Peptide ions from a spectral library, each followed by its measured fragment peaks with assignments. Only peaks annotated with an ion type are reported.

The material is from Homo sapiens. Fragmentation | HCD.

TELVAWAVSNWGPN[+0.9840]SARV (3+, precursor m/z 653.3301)
159.092	268	imm W
203.103	384	a2
231.098	999	b2
329.162	73	int. AWA
344.181	325	b3
544.759	80	y10^2+
629.814	275	y12^2+
701.359	89	y7
722.852	299	y13^2+
758.369	301	y14^2+
758.870	362	y14^2+ M+1
807.905	85	y15^2+
808.409	95	y15^2+ M+1
864.445	105	y16^2+
887.444	100	y8
1088.500	479	y10
1187.581	87	y11
1258.612	235	y12
Assignment confidence: 98%

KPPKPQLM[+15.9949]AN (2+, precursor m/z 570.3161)
133.060	469	y1
187.071	152	y2-NH3
204.097	321	y2
208.144	258	b2-H2O
209.127	135	b2-NH3
219.078	127	int. M[+15.9949]A
226.119	97	int. PQ
226.154	712	b2
323.207	384	b3
334.107	107	y3-NH3
351.132	222	y3
451.300	121	b4
468.767	147	b8^2+
474.267	596	y9-CH4SO^2+
497.755	193	y9-NH3^2+
498.254	198	y9-NH3^2+ M+1
504.284	171	b9^2+
506.267	882	y9^2+
538.315	383	precursor-CH4SO^2+
561.802	194	precursor-NH3^2+
625.329	146	y6-CH4SO
689.325	577	y6
711.384	93	int. PKPQLM[+15.9949]
789.493	178	b7
817.422	113	y7
850.475	513	y8-CH4SO
897.440	114	y8-NH3
914.475	999	y8
947.525	354	y9-CH4SO
994.507	154	y9-NH3
1011.525	652	y9
Assignment confidence: 99%

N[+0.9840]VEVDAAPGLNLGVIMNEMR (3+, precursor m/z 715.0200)
155.081	116	int. PG
169.097	35	int. AP
175.119	172	y1
187.072	79	int. DA
187.108	719	a2
200.139	33	int. LN-CO
201.122	54	int. VE-CO
211.108	66	int. VE-H2O
215.103	490	b2
228.134	82	int. LN
229.119	78	int. VE
245.130	32	int. IM
258.108	71	int. DAA
268.165	100	int. PGL
285.155	35	int. GLN
286.140	82	int. VDA
289.133	34	y2-NH3
306.160	222	y2
326.134	129	b3-H2O
344.145	423	b3
357.177	34	int. VDAA
382.209	304	int. PGLN
443.216	35	b4
495.291	194	int. PGLNL
549.244	199	y4
552.316	65	int. PGLNLG
629.280	72	b6
680.285	519	y5
700.313	77	b7
722.377	122	y13^2+
722.880	133	y13^2+ M+1
793.369	666	y6
892.439	209	y7
949.461	999	y8
1062.552	157	y9
1176.587	199	y10
1346.706	69	y12
1443.742	130	y13
Assignment confidence: 99%

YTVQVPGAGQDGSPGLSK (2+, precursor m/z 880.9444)
200.138	19	int. VQ-CO
228.134	141	int. VQ
237.122	17	a2
247.107	64	b2-H2O
265.117	66	b2
311.172	14	int. TVQ-H2O
327.201	23	int. VQV
329.182	73	int. TVQ
346.176	101	b3-H2O
364.185	24	b3
428.248	22	int. TVQV
464.252	12	a4
474.233	78	b4-H2O
475.216	19	b4-NH3
492.245	180	b4
501.302	109	y5
563.316	40	a5
573.304	76	b5-H2O
585.791	115	y13^2+
591.312	106	b5
635.323	38	y14^2+
645.357	100	y7
690.344	16	y15-H2O^2+
760.375	20	y8
945.461	57	y10
1073.513	42	y12
1152.560	61	y13-H2O
1170.575	999	y13
1269.651	80	y14
Assignment confidence: 99%